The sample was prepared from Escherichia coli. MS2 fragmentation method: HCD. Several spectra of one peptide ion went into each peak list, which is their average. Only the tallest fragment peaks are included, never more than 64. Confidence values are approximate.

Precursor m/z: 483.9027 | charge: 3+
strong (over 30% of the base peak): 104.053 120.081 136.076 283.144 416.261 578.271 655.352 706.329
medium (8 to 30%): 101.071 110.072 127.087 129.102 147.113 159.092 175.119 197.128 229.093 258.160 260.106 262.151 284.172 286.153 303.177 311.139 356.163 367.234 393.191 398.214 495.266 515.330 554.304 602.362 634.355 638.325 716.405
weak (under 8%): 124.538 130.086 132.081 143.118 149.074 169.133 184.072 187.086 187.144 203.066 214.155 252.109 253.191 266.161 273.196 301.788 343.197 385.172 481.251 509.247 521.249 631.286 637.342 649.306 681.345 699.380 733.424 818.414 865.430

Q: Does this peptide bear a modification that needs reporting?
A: No.

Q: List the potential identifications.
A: NNMTIGIGAGQMSR (prob. 99%)

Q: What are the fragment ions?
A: 101.071 [immonium Q], 104.053 [immonium M], 175.119 [y1], 229.093 [b2], 262.151 [y2], 393.191 [y3], 495.266 [y10^2], 521.249 [y4], 578.271 [y5], 631.286 [b6], 649.306 [y6], 706.329 [y7]

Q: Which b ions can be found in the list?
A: b2 and b6.